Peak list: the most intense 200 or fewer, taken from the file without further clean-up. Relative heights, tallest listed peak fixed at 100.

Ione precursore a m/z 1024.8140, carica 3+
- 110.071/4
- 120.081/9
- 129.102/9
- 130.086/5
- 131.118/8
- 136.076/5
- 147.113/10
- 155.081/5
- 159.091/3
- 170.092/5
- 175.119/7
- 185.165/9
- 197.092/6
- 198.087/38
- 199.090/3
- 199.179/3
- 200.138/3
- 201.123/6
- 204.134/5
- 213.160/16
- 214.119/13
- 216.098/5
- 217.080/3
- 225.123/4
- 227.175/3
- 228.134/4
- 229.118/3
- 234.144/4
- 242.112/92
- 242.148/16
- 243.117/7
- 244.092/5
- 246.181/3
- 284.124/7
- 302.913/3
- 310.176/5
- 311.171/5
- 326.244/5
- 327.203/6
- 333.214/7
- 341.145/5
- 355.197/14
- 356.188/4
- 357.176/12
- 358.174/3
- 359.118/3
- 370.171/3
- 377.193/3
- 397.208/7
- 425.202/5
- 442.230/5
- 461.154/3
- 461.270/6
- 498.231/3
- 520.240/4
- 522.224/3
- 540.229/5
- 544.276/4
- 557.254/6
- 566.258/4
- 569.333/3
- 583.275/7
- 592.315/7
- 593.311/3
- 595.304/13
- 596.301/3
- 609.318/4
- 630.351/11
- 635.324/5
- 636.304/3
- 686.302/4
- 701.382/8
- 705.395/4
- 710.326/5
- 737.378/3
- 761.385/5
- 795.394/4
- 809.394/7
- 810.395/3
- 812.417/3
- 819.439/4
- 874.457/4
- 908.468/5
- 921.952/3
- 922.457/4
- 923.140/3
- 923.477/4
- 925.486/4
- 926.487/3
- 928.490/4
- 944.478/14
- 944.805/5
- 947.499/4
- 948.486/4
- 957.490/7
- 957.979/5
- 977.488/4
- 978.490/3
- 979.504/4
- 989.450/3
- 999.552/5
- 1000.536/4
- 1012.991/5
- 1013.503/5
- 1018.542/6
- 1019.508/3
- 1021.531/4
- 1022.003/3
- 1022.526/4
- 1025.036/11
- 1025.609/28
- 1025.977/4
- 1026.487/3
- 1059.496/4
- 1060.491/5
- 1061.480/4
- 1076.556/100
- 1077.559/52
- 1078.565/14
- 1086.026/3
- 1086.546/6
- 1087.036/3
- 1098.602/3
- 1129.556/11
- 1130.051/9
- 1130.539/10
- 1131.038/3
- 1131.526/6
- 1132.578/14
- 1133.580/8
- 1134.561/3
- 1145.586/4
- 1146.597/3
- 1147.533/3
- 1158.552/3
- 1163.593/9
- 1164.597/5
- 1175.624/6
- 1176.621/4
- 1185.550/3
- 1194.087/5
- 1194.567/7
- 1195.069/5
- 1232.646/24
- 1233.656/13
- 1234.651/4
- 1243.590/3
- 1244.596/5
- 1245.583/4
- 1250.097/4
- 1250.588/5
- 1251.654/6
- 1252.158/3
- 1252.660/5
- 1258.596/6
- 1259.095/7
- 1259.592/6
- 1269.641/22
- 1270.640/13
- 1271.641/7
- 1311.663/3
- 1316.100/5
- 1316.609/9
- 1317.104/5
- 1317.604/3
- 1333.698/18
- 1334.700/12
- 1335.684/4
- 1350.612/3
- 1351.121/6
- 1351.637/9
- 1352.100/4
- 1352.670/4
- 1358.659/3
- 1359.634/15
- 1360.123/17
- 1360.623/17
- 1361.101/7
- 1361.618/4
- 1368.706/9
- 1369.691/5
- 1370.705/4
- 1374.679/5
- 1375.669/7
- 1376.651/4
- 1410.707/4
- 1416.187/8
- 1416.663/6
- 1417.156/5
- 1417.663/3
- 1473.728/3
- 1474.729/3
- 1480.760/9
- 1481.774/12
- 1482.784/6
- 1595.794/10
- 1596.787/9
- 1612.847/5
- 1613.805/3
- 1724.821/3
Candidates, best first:
* (+26)-TNISDEESEQATEMLVHNAQNLMQSVK (0.80)
Peak identities: H immonium 110.071 | y1-H2O 129.102 | y1-NH3 130.086 | y1 147.113 | a2 214.119 | b2 242.112 | b2 iso1 243.117 | y2 246.181 | a3 327.203 | y3 333.214 | b3 355.197 | b4-NH3 425.202 | b4 442.230 | internal SDEE 461.154 | y4 461.270 | b5-NH3 540.229 | b5 557.254 | y5 592.315 | y11^2+ 635.324 | b6 686.302 | y6 705.395 | y7 819.439 | y16^2+ 921.952 | y16^2+ iso1 922.457 | y8 947.499 | y17-H2O^2+ 948.486 | y17^2+ 957.490 | y9-H2O 1000.536 | y18-NH3^2+ 1012.991 | y9 1018.542 | y18^2+ 1021.531 | y19^2+ 1086.026 | y20^2+ 1129.556 | y20^2+ iso1 1130.051 | y10 1132.578 | y10 iso1 1133.580 | y21-NH3^2+ 1185.550 | y21^2+ 1194.087 | y22-NH3^2+ 1250.097 | y22-NH3^2+ iso1 1250.588 | y22^2+ 1258.596 | y22^2+ iso1 1259.095 | y22^2+ iso2 1259.592 | y11 1269.641 | y11 iso1 1270.640 | y11 iso2 1271.641 | y23^2+ 1316.100 | y23^2+ iso1 1316.609 | y23^2+ iso2 1317.104 | y23^2+ iso3 1317.604 | y24-H2O^2+ 1350.612 | y24-H2O^2+ iso1 1351.121 | y24^2+ 1359.634 | y12 1368.706 | y25^2+ 1416.187 | y13 1481.774 | y13 iso1 1482.784 | y14-NH3 1595.794 | y14-NH3 iso1 1596.787 | y14 1612.847 | y15-NH3 1724.821

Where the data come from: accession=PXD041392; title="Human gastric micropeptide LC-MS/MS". This sample is of Homo sapiens origin. The proteins were cleaved with trypsin. Measured on Orbitrap Fusion Lumos (HCD).